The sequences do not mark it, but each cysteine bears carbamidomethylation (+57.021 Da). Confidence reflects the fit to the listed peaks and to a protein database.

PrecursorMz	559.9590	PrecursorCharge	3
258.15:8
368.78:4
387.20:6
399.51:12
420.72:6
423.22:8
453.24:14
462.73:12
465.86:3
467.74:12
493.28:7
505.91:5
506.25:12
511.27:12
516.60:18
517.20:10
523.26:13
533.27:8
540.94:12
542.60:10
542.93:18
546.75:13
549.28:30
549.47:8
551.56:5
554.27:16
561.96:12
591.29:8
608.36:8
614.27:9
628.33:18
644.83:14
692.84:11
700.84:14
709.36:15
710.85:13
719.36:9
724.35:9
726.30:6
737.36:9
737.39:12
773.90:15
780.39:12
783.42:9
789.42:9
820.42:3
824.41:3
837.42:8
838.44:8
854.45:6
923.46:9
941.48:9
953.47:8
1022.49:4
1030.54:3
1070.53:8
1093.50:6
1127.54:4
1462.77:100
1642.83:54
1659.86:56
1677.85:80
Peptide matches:
1) NTGRPLSNTEGKFEK (confidence 90%)
Calculated monoisotopic mass: 1676.8482 Da
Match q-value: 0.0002
Protein: Periplasmic beta-glucosidase (SAMN05444388_10454, A0A1M5M5I3)
Taxon: Flavobacterium johnsoniae
Precursor neutral mass: 1676.855 Da
Order not shown by the fragments: N1-T2, G3-N8, F13-K15
What each peak is:
y3: 423.22
y6: 737.39
y7: 838.44
y13: 1462.77
b8²⁺: 420.72
b9: 941.48
b10: 1070.53
b11: 1127.54
b12²⁺: 628.33
y2-H2O: 258.15
y6-H2O: 719.36
y7-H2O: 820.42
y8-H2O²⁺: 467.74
y9-NH3: 1022.49
y14-NH3²⁺: 773.90
b7-NH3: 709.36
b9-H2O: 923.46
b9-NH3²⁺: 462.73
b13-H2O²⁺: 692.84
prec-NH3³⁺: 554.27
prec: 1677.85

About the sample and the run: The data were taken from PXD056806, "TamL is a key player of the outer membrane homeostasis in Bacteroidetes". The sample material stems from Flavobacterium johnsoniae. The sample: medium: CYE medium. The digest was prepared with trypsin. Measured on timsTOF Pro.